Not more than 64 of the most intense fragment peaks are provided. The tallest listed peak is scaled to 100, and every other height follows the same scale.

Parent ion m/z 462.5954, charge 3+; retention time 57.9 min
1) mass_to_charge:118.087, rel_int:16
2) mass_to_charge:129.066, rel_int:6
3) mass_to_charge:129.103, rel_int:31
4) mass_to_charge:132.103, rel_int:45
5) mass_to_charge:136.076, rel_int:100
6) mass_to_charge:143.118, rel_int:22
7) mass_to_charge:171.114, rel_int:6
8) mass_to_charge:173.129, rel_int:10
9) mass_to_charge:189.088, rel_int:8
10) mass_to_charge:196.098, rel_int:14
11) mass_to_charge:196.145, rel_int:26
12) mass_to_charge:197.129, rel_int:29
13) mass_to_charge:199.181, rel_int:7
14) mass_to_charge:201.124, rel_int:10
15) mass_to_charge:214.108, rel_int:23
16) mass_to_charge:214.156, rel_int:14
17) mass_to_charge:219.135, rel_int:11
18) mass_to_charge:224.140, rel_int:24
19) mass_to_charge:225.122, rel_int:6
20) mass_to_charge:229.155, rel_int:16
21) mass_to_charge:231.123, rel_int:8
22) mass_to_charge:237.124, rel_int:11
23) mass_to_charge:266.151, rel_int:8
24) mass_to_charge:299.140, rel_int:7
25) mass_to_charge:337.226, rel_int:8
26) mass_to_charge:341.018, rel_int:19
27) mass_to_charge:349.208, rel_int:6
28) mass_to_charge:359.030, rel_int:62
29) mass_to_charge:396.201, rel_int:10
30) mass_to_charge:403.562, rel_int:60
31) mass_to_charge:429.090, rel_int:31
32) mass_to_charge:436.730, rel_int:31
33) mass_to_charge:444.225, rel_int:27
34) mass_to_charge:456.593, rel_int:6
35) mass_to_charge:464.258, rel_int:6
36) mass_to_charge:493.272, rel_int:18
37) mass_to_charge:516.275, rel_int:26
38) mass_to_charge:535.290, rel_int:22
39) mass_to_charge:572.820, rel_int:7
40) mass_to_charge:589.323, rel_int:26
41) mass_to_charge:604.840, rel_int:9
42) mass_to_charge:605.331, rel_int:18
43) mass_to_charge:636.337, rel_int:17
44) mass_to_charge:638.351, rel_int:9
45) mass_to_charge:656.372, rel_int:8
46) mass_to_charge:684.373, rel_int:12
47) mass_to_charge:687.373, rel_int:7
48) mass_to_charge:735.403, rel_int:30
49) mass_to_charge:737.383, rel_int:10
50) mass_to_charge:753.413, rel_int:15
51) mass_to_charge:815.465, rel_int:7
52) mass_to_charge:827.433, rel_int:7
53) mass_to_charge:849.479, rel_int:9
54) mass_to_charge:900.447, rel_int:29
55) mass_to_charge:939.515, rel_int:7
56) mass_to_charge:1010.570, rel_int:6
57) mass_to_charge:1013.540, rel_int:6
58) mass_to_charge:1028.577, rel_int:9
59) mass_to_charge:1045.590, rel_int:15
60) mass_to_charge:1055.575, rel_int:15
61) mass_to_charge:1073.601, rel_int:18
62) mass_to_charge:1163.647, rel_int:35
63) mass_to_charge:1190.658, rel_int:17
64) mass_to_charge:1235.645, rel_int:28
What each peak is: y1 132.103, y5 687.373, y6 815.465, y8++ 516.275, y9++ 572.820, y8-H2O 1013.540, b2-H2O 224.140, b2-NH3 225.122, b3-H2O 337.226, b9-H2O 1073.601, a2 214.156, precursor-H2O+++ 456.593, imm(Y) 136.076
Suggested sequence: QLISEKKTYYL, probability 99%
Mods: none
Elemental formula: C65H104N14O19
Error: +3.0 ppm
Bond coverage: 5 of 10
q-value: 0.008
Protein match: Pleckstrin homology domain-containing family H member 1 (PLEKHH1, Q9ULM0)
Residues: 642-652
Residues whose order the peaks leave open: Q1-L2, S4-E5, K7-Y10

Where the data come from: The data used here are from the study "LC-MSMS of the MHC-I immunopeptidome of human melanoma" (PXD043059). Sample: Homo sapiens. The sample: extract: MHC class I immunoprecipitated peptides. Measurement was carried out with no protease digestion. The instrument was orbitrap.